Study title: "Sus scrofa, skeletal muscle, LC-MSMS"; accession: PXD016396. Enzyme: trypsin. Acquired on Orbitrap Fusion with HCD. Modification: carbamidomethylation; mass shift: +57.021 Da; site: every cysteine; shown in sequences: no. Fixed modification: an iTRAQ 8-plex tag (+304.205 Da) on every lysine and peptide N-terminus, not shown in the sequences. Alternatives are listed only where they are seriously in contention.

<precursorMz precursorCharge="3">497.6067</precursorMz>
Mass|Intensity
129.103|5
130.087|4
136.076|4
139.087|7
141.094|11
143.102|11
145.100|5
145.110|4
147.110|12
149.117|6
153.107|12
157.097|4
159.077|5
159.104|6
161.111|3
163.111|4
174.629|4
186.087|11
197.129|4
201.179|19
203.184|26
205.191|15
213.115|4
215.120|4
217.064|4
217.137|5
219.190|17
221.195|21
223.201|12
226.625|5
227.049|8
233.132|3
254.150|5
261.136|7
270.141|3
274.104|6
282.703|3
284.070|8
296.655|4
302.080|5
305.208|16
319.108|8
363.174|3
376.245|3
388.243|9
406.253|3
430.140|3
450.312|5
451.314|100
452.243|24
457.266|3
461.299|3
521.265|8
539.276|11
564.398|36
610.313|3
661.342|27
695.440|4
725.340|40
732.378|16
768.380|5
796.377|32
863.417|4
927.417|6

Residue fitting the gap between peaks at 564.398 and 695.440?
Measured gap 131.042 versus residue mass 131.040: a match to methionine (M).

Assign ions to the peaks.
y1 (451.314) | y2 (564.398) | y2^2+ (282.703) | y3 (695.440) | b1 (452.243) | b2 (539.276) | b3 (610.313) | b4 (725.340) | b5 (796.377) | b6 (927.417) | b2-H2O (521.265) | b4-CH4SO (661.342) | b5-CH4SO (732.378) | b6-CH4SO (863.417) | a5 (768.380) | internal-SAD (274.104) | cleaved tag (305.208)

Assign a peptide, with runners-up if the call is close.
M(ox)SADAMLK
Conf.: 0.99
Not ruled out: none close

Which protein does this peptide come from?
Troponin I, cardiac muscle (TNNI2, Q4JH15), residues 117 to 124; the same sequence is also encoded elsewhere (other genes: 5).

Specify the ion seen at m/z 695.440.
The m/z 695.440 peak is y3, meaning the last 3 residues (MLK), charge 1+.

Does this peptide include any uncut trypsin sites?
None present.